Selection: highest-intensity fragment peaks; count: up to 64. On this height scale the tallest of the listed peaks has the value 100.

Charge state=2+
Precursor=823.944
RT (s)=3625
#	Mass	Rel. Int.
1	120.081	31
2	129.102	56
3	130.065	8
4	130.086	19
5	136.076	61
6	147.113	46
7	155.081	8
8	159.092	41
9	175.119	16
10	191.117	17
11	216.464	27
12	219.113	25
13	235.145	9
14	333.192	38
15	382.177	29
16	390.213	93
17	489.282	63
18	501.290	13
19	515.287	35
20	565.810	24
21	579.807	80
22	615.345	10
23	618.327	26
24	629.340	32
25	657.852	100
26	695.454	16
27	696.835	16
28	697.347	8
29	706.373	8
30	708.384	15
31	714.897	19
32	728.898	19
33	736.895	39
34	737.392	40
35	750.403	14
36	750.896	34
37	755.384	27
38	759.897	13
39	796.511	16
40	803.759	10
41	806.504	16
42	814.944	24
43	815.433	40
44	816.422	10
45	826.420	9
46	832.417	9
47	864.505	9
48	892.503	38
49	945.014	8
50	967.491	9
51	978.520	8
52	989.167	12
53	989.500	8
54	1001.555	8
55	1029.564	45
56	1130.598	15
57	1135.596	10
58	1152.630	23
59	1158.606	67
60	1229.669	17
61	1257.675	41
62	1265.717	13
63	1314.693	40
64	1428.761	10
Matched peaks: imm F = 120.081, y1-H2O = 129.102, y1-NH3 = 130.086, imm Y = 136.076, y1 = 147.113, imm W = 159.092, a2 = 191.117, b2 = 219.113, y2 = 333.192, b3 = 382.177, y3 = 390.213, y4 = 489.282, b9++ = 515.287, b10++ = 579.807, y5 = 618.327, b11++ = 629.340, b12++ = 657.852, y12-NH3++ = 706.373, b6 = 708.384, y12++ = 714.897, y13++ = 750.403, b13++ = 750.896, y6 = 755.384, prec-H2O++ = 814.944, prec-NH3++ = 815.433, y7 = 826.420, a8 = 864.505, b8 = 892.503, b9 = 1029.564, y10-NH3 = 1135.596, y10 = 1152.630, b10 = 1158.606, b11 = 1257.675, y11 = 1265.717, b12 = 1314.693
Proposed peptide: FAYLGRLAHEVGWK
Assignment confidence: confident
Modified residues: none | Elemental formula: C79H115N21O18 | Theoretical neutral mass: 1645.8729 Da | Matched intensity: 75% | Bonds covered: 12 of 13 | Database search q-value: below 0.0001 | Order taken from the database: G5-R6

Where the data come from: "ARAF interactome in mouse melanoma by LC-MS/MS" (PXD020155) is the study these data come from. This sample is of Mus musculus origin. Sample conditions: strain: NRAS-mutated mouse melanoma cells; material: cultured melanoma cells; medium: HAM F-12 with 10% fetal bovine serum; extract: anti-ARAF immunoprecipitation, on-bead tryptic digest. Peptides were generated by digestion with trypsin. Which instrument and fragmentation? Q Exactive HF-X and HCD.